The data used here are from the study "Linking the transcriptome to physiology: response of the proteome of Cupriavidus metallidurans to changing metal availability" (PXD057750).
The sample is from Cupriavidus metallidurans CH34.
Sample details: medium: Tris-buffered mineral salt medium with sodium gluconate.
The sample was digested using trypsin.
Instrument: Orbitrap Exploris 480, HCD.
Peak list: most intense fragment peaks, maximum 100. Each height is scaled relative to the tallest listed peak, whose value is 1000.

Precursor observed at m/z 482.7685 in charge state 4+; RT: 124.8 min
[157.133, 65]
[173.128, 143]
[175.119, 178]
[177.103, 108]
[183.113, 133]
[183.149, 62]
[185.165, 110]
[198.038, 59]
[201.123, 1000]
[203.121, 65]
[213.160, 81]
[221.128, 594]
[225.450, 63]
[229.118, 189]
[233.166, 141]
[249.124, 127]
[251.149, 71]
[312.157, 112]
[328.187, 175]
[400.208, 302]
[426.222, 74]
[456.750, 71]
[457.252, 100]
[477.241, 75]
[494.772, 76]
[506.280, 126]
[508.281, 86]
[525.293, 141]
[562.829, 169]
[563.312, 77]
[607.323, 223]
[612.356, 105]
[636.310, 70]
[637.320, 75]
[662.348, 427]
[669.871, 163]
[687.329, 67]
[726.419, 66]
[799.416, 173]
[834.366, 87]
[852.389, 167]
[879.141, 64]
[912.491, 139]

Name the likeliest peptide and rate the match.
DLTFLDVLVLHHVNHR
Estimated probability: 99%

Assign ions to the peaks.
y1+ (175.119) | int. VL-CO (185.165) | a2+ (201.123) | int. VL (213.160) | int. TF-CO (221.128) | b2+ (229.118) | int. TF (249.124) | int. LH (251.149) | b3-H2O+ (312.157) | int. LDV (328.187) | y6++ (400.208) | y3+ (426.222) | y7++ (456.750) | b4+ (477.241) | y8++ (506.280) | y4+ (525.293) | y9++ (562.829) | y10++ (612.356) | y5+ (662.348) | y11++ (669.871) | b6-H2O+ (687.329) | y12++ (726.419) | y6+ (799.416) | y7+ (912.491)

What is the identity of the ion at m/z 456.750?
At m/z 456.750 the ion is y7++, which denotes the last 7 residues (LHHVNHR), charge 2+.

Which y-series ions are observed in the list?
y1, y3, y4, y5, y6, y7, y8, y9, y10, y11 and y12.

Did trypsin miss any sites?
There are none.